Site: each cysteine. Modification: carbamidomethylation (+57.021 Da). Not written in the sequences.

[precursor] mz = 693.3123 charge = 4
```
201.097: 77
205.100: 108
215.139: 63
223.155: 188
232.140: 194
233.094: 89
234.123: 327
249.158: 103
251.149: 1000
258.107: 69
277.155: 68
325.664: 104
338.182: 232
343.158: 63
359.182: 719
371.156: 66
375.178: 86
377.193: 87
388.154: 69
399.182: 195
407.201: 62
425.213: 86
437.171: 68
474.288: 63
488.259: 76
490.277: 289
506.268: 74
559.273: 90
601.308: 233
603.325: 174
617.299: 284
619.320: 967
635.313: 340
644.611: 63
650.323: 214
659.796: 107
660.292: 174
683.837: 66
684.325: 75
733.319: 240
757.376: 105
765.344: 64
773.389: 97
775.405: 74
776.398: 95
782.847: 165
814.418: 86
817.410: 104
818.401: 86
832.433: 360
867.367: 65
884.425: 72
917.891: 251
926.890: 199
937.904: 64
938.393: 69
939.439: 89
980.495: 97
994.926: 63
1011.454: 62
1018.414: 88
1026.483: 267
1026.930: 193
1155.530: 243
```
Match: LHSSPQM[+15.9949]AAQHNMVDDGSGGVEIW[+31.9898]R
Probability correct: 0.35
Other contenders: none of these, 0.65
Peak annotations: b(2) = 251.149; y(5)-NH3^2 = 359.182; y(4) = 635.313; y(4)-H2O = 617.299; b(3) = 338.182; b(6) = 650.323; b(7)^2 = 399.182; a(2) = 223.155; b(12)^2 = 659.796; b(6)^2 = 325.664; y(6)-H2O = 773.389; b(9) = 939.439; y(2)-H2O = 375.178; b(4) = 425.213; y(3)-H2O = 488.259; y(3) = 506.268; int(GGVE) = 343.158; b(4)-H2O = 407.201

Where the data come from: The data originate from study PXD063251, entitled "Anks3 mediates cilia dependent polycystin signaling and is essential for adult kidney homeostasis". Sample from Mus musculus. Experimental condition: strain: Pkd1 flox/flox; Pax8rtTA; TetOCre; material: primary kidney cell culture; extract: anti-Anks3 immunoprecipitate, 75 kDa gel band. Protease for the digest: trypsin. Run on Q Exactive Plus.